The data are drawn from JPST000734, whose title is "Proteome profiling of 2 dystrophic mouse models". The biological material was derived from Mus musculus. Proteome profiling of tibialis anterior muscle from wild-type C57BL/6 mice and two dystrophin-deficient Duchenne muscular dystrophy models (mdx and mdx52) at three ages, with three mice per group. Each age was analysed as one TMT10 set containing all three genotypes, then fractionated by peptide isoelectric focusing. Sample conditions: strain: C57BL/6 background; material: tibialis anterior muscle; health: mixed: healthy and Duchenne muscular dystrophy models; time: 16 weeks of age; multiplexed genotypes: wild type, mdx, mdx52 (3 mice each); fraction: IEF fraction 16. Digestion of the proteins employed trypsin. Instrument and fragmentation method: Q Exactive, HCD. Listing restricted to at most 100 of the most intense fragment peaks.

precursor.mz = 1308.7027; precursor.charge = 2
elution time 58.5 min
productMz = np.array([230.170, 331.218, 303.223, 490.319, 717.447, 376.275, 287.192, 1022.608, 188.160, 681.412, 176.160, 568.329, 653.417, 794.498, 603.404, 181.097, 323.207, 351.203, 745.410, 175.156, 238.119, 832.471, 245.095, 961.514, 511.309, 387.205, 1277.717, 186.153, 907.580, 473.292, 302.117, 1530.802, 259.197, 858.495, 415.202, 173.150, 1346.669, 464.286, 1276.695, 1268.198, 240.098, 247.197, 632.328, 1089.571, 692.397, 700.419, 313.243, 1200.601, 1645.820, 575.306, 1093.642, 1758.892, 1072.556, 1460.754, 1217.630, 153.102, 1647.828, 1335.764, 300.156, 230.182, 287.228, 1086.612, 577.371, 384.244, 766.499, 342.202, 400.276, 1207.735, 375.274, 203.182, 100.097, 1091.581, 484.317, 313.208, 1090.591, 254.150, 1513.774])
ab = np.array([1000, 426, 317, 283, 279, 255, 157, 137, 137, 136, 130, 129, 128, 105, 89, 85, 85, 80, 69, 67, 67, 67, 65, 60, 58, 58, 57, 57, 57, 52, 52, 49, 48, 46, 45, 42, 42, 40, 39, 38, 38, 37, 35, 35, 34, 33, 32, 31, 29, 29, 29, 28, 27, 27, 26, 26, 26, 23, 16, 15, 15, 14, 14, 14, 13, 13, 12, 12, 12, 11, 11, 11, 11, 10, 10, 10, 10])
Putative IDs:
1. (+229.16)-TPM(+15.99)GIILDALEQQEDNINK(+229.16) - 99%
Modifications: a TMT 6/10/11-plex tag on the N-terminus, oxidation on M3 and a TMT 6/10/11-plex tag on K19
Elemental formula: C107[13C]8H192N26[15N]2O38S
Calculated mass: 2615.3882 Da
Error: +1.0 ppm
Intensity explained: 71%
Protein: PRA1 family protein 3 (Arl6ip5, Q8R5J9)
Residues: 160-178
Protein's organism: Mus musculus
Peak identities: 376.275 y1+ | 490.319 y2+ | 603.404 y3+ | 717.447 y4+ | 832.471 y5+ | 961.514 y6+ | 1089.571 y7+ | 1217.630 y8+ | 1346.669 y9+ | 1530.802 y11+ | 1645.820 y12+ | 1758.892 y13+ | 331.218 b1+ | 575.306 b3+ | 632.328 b4+ | 745.410 b5+ | 858.495 b6+ | 1086.612 b8+ | 473.292 y2-NH3+ | 700.419 y4-NH3+ | 1072.556 y7-NH3+ | 1200.601 y8-NH3+ | 1513.774 y11-NH3+ | 511.309 b3-CH4SO+ | 568.329 b4-CH4SO+ | 681.412 b5-CH4SO+ | 794.498 b6-CH4SO+ | 907.580 b7-CH4SO+ | 1022.608 b8-CH4SO+ | 1093.642 b9-CH4SO+ | 1335.764 b11-CH4SO+ | 303.223 a1+ | 400.276 a2+ | 1276.695 prec-CH4SO++ | 300.156 int. LDA | 302.117 int. PM(+15.99)G | 342.202 int. ILD | 415.202 int. PM(+15.99)GI | 230.170 cleaved tag